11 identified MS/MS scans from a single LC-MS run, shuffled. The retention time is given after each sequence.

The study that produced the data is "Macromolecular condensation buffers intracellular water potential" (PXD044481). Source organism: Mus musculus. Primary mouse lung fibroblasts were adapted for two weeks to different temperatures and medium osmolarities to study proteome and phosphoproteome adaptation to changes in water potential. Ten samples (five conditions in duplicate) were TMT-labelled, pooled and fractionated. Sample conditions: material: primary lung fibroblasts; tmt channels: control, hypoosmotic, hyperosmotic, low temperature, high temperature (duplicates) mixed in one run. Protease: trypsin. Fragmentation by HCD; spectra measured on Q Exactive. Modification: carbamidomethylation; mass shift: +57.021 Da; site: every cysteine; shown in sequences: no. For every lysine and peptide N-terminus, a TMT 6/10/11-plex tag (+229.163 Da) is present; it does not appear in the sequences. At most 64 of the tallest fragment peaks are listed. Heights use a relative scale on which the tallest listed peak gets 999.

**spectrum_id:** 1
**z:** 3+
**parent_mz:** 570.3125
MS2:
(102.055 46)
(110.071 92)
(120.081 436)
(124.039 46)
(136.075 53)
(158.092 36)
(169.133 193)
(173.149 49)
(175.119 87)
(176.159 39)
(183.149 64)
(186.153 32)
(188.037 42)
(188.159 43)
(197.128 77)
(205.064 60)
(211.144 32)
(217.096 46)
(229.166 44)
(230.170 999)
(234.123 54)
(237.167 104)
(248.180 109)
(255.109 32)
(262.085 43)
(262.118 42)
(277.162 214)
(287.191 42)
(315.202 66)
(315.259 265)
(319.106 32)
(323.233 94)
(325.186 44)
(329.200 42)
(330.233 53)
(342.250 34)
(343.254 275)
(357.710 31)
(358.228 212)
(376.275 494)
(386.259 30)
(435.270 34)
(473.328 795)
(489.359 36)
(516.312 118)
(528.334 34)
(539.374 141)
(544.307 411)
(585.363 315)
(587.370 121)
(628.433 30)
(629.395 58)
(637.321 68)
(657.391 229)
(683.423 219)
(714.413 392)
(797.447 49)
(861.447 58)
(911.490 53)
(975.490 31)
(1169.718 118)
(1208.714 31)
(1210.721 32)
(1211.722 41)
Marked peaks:
intact tag 230.17
y2 473.33
y1 376.28
imm F 120.08
b3 544.31
b5 714.41
b4 657.39
b2 358.23
y3 587.37
a3 516.31
y2^2 237.17
int. GM(ox) 205.06
b6 861.45
a4 629.40
int. NF-CO 234.12
b7-CH4SO 911.49
a2 330.23
b6-CH4SO 797.45
int. M(ox)N 262.09
int. NF 262.12
b1 287.19
int. GM(ox)N 319.11
b7 975.49
Assignment: GAWLGM(ox)NFNPK [0.99]
RT (min): 115.5

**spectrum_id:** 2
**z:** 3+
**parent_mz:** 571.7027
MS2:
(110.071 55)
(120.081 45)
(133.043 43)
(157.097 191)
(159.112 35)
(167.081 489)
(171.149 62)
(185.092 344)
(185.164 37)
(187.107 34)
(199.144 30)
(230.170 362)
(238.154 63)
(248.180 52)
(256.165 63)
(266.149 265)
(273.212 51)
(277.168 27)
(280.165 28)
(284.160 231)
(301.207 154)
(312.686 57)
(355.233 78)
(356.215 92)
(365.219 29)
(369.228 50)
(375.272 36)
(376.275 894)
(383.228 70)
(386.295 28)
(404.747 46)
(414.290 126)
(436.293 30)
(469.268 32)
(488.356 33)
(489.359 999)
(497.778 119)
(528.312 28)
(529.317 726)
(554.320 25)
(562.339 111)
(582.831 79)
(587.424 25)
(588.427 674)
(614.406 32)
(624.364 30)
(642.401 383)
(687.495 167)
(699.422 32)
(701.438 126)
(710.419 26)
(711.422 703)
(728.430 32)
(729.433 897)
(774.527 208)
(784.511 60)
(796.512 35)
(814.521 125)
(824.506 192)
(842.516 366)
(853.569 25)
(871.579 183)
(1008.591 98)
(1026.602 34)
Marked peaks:
y2 489.36
b5 729.43
y1 376.28
b3 529.32
b5-H2O 711.42
y3 588.43
int. PS-H2O 167.08
b4 642.40
b6 842.52
intact tag 230.17
int. PS 185.09
int. PSV-H2O 266.15
int. PSV 284.16
y5 774.53
b6-H2O 824.51
int. PS-CO 157.10
y6 871.58
y4 687.50
b1 301.21
a5 701.44
b2 414.29
a6 814.52
b8-H2O 1008.59
int. PSVV 383.23
int. VV-CO 171.15
a1 273.21
int. SV-CO 159.11
b8 1026.60
int. SV 187.11
a4 614.41
y6^2 436.29
int. VV 199.14
a2 386.30
y6-H2O 853.57
Assignment: ALDLSLPSVVLK [0.99]
RT (min): 144.1

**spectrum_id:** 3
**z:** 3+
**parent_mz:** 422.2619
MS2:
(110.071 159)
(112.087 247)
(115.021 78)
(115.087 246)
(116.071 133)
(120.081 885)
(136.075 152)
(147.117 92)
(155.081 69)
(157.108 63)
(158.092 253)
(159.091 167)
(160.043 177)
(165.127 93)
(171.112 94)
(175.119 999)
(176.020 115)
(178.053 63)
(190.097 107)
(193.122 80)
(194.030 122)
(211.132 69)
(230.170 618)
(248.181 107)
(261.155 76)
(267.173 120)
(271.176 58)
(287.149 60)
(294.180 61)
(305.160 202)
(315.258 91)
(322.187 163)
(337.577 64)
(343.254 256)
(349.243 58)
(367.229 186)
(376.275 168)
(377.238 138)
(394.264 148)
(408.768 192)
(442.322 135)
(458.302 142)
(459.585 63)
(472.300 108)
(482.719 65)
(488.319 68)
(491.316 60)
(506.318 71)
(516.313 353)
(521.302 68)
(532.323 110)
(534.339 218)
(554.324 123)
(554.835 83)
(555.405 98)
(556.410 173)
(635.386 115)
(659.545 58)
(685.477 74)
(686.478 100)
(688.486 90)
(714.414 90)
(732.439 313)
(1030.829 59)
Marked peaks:
y1 175.12
imm F 120.08
intact tag 230.17
b2-NH3 516.31
y6 732.44
y1-NH3 158.09
imm R-NH3 112.09
y4 534.34
y2-NH3 305.16
y2 322.19
b1 377.24
b2^2 267.17
y5 635.39
b6^2 472.30
b4-NH3 714.41
y3^2 211.13
y1-H2O 157.11
a1 349.24
Assignment: FRPTLVFR [0.99]
RT (min): 106.4

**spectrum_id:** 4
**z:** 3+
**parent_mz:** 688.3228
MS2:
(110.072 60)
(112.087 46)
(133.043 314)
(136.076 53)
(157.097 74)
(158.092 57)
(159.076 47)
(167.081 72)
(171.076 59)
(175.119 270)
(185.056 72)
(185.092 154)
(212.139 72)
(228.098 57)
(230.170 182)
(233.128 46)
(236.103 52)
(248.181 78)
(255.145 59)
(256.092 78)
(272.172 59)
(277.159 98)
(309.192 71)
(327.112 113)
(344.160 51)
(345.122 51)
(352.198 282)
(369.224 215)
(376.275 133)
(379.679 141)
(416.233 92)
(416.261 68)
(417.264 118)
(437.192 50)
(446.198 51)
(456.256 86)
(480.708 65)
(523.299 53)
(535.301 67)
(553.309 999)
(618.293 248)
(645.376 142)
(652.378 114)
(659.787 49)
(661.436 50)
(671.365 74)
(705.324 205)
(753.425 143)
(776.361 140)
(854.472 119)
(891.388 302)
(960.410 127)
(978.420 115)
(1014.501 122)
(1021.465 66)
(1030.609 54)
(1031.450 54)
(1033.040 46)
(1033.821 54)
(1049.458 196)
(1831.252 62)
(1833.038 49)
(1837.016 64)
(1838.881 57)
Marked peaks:
y5 553.31
imm C(cam) 133.04
b7 891.39
y3-NH3 352.20
y1 175.12
b4 618.29
y3 369.22
b5 705.32
b9 1049.46
intact tag 230.17
int. PS 185.09
y7 753.43
b6 776.36
b8-H2O 960.41
y9 1014.50
y8 854.47
b8 978.42
y6 652.38
y5^2 277.16
b2 416.23
y4 456.26
int. PS-CO 157.10
int. PS-H2O 167.08
y5-H2O 535.30
a9 1021.47
y2 272.17
y2-NH3 255.15
y1-NH3 158.09
b9-H2O 1031.45
int. SA 159.08
imm R-NH3 112.09
Assignment: ADSDSADSACTTVPSPPR [0.99]
RT (min): 56.8

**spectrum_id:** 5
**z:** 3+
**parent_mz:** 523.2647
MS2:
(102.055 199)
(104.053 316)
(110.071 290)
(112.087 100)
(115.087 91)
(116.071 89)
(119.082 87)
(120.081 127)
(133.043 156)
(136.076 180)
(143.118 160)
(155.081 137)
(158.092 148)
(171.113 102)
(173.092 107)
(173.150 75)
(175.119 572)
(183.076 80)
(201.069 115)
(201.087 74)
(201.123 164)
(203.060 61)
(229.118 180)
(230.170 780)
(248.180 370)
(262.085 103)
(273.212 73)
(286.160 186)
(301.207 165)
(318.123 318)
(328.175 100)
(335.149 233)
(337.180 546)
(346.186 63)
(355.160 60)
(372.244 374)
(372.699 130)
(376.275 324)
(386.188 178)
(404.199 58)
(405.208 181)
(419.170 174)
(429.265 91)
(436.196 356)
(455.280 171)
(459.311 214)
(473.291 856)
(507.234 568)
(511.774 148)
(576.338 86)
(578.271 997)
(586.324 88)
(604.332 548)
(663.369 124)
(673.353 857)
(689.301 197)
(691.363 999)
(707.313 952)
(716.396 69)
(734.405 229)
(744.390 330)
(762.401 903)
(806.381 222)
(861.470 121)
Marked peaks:
b5 691.36
y5 578.27
y6 707.31
b6 762.40
b5-H2O 673.35
b3 473.29
intact tag 230.17
y1 175.12
y4 507.23
b4 604.33
b2 372.24
y3 436.20
b6-H2O 744.39
y2-NH3 318.12
imm M 104.05
y2 335.15
a6 734.41
y7 806.38
imm E 102.06
y6-H2O 689.30
int. VE 229.12
y3-NH3 419.17
b3-H2O 455.28
b1 301.21
int. VE-CO 201.12
int. AV-CO 143.12
imm C(cam) 133.04
y1-NH3 158.09
int. AT-H2O 155.08
a5 663.37
b7 861.47
int. AT 173.09
int. TC 262.09
int. AV 171.11
imm R-NH3 112.09
b4-H2O 586.32
a4 576.34
int. EA-H2O 183.08
int. EA 201.09
a1 273.21
Assignment: AATMSAVEAATCR [0.99]
RT (min): 78.3

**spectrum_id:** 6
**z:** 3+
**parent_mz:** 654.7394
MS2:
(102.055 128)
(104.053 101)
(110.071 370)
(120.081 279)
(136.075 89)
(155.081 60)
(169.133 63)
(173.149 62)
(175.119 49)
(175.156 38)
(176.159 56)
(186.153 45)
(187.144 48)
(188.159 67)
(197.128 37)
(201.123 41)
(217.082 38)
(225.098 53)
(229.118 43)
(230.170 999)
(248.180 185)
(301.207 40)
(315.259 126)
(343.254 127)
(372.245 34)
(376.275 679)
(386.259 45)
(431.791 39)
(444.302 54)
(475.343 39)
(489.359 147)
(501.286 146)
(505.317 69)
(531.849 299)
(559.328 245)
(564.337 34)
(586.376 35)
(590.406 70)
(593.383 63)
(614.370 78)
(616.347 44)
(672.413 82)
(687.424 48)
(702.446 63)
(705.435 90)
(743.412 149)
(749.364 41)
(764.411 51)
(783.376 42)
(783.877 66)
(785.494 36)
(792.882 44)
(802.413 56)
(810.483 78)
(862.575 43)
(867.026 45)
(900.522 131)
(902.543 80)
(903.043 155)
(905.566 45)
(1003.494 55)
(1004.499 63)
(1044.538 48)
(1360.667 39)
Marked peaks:
intact tag 230.17
y1 376.28
y5^2 531.85
b3 559.33
b6 900.52
imm E 102.06
b1 343.25
a1 315.26
b4 672.41
y10^2 810.48
y2 505.32
y8^2 702.45
b2 444.30
int. SIKE 687.42
y3 862.58
y3^2 431.79
b5 785.49
Assignment: ITDILDSIKEK [0.99]
Further peaks fit a co-eluting peptide: AAELEMELNEHSLVIDTLK [z=4] - b2 372.25, y2 489.36, b3 501.29, y3 590.41, b4 614.37, y4 705.44, b5 743.41, b7 1003.49
RT (min): 142.8

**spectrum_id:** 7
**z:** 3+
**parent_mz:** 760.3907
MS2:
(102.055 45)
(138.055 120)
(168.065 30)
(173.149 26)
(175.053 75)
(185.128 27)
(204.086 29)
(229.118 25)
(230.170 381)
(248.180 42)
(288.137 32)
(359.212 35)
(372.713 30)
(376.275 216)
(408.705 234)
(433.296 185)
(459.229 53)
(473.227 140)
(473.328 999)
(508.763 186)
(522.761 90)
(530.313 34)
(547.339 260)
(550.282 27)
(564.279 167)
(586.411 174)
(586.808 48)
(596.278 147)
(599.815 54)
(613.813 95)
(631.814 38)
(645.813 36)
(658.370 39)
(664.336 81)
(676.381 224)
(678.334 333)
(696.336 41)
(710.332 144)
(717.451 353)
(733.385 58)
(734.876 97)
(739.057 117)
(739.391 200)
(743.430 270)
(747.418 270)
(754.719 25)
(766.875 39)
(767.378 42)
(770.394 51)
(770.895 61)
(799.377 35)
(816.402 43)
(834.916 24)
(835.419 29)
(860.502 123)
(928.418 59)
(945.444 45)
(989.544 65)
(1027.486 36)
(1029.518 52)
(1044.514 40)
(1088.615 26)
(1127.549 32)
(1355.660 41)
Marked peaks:
intact tag 230.17
y5 747.42
y3 547.34
b5^2 408.71
y4 676.38
y1 376.28
p-CH4SO^3 iso1 739.39
y2 433.30
b8^2 596.28
b10^2 710.33
b6^2 473.23
y6 860.50
p-CH4SO^3 739.06
b7^2 522.76
y7 989.54
b6-NH3 928.42
imm E 102.06
b6 945.44
b5 816.40
b11^2 iso1 767.38
b10-CH4SO 1355.66
b7 1044.51
b11^2 766.88
y4-H2O 658.37
b7-NH3 1027.49
b9^2 645.81
b5-NH3 799.38
b1 359.21
y3-NH3 530.31
b8-CH4SO 1127.55
y8 1088.62
p-NH3^3 754.72
Assignment: EERGDEVM(ox)VELAENGK [0.99]
RT (min): 78.7

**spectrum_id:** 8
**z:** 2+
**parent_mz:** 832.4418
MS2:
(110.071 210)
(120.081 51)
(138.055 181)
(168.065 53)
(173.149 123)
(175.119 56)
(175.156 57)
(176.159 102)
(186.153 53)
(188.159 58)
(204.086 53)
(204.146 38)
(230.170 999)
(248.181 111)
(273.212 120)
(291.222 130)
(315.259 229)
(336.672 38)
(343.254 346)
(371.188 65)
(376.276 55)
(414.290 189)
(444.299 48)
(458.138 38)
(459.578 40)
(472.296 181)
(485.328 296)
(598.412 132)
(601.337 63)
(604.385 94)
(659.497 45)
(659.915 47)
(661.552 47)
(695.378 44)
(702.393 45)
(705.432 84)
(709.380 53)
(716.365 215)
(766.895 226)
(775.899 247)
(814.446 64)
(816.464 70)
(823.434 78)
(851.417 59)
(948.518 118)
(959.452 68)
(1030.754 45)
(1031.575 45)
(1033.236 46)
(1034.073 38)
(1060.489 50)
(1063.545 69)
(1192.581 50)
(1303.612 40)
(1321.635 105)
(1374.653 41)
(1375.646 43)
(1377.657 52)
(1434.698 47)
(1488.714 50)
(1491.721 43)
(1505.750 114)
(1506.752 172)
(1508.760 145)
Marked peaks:
intact tag 230.17
b1 343.25
a1 315.26
b9^2 766.90
b4 716.37
b2 472.30
y6 948.52
y9 1321.64
y3 604.39
y4 705.43
p-H2O^2 823.43
y5-NH3 816.46
y7 1063.55
b6 959.45
b3 601.34
b8^2 709.38
y8 1192.58
b7 1060.49
a2 444.30
int. DQTK 702.39
y9-H2O 1303.61
Assignment: LEEDDQTKDI [0.99]
RT (min): 80.9

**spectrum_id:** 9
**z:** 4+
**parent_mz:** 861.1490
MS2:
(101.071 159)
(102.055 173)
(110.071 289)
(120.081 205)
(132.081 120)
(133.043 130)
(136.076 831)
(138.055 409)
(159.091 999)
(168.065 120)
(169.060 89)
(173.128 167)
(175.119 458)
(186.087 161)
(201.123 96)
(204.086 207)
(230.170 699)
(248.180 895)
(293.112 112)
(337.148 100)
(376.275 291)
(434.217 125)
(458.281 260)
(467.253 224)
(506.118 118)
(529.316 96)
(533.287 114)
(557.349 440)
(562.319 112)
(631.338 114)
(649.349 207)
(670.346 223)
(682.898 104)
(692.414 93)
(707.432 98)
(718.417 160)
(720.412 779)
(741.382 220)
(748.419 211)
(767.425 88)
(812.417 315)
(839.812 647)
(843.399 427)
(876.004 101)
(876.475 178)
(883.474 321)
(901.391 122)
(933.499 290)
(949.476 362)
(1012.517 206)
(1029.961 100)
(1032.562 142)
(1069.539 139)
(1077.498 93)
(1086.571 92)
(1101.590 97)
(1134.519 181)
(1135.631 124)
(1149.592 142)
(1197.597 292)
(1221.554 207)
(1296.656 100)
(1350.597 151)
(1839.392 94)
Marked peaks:
imm W 159.09
imm Y 136.08
b4 720.41
intact tag 230.17
y1 175.12
b3 557.35
y8 949.48
b5 883.47
y7 812.42
b8 1197.60
imm H 110.07
b2 458.28
y5 670.35
y6 741.38
b6 1012.52
imm F 120.08
imm E 102.06
int. TV-CO 173.13
int. GQ 186.09
imm Q 101.07
y10 1149.59
b7 1069.54
imm C(cam) 133.04
y3 434.22
y15^2 901.39
int. CDDD 506.12
y4 533.29
int. YE 293.11
y18^2 1029.96
y11 1296.66
int. TV 201.12
a4 692.41
Assignment: VEVYYEGQWGTVCDDDFSIHAAHVVCR [0.99]
RT (min): 127.5

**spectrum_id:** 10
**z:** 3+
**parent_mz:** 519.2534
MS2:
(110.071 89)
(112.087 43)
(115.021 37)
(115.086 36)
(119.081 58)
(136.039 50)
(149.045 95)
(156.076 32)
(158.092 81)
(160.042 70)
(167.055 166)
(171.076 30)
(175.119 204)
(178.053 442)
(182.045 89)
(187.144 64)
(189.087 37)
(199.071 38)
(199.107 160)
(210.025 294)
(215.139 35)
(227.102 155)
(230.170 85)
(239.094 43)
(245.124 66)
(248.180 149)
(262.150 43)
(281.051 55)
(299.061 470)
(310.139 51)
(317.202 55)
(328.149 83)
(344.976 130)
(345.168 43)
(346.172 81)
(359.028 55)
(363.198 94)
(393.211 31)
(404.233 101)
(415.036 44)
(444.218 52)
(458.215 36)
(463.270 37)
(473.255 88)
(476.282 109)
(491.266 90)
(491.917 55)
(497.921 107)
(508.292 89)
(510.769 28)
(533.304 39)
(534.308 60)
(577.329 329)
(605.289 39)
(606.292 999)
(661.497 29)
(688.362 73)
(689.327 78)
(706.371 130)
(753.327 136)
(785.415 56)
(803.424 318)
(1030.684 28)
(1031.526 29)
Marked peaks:
b4 606.29
y5 577.33
y7 803.42
y1 175.12
int. PE-CO 199.11
int. PE 227.10
b5 753.33
y6 706.37
y4 476.28
p-CH4SO^3 497.92
b2 404.23
y3 363.20
b3 491.27
b3-H2O 473.26
intact tag 230.17
int. PET 328.15
y1-NH3 158.09
y3-NH3 346.17
b5-CH4SO 689.33
y6-H2O 688.36
y2-NH3 245.12
int. TI-CO 187.14
y7-H2O 785.42
b1 317.20
int. PET-H2O 310.14
y2 262.15
imm R-NH3 112.09
a3 463.27
int. TS 189.09
int. TI 215.14
y7-H2O^2 393.21
int. TS-H2O 171.08
Assignment: SSSDM(ox)PETITSR [0.99]
RT (min): 40.9

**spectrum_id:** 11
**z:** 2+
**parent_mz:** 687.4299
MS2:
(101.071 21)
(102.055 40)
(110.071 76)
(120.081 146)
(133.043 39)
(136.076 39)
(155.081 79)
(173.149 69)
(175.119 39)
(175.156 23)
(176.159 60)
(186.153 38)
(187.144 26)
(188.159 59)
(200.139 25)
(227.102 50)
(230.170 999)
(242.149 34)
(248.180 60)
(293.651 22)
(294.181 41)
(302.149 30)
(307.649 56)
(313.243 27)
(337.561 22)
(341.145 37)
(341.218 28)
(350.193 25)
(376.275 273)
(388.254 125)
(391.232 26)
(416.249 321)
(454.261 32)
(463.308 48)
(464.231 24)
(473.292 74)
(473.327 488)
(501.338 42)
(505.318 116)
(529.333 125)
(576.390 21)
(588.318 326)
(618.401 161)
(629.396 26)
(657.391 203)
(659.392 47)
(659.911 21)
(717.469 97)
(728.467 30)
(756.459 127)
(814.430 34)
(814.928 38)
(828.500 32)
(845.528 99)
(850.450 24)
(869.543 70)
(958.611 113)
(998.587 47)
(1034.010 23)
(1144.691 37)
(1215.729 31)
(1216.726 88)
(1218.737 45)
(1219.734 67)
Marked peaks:
intact tag 230.17
b1 416.25
y1 376.28
b3 657.39
y3 618.40
b4 756.46
a1 388.25
b2 529.33
y2 505.32
y6 958.61
y5 845.53
y4 717.47
b5 869.54
b6 998.59
a2 501.34
imm E 102.06
y5-NH3 828.50
a4 728.47
int. IQV 341.22
a3 629.40
imm Q 101.07
Assignment: WIQVLEK [0.99]
RT (min): 137.5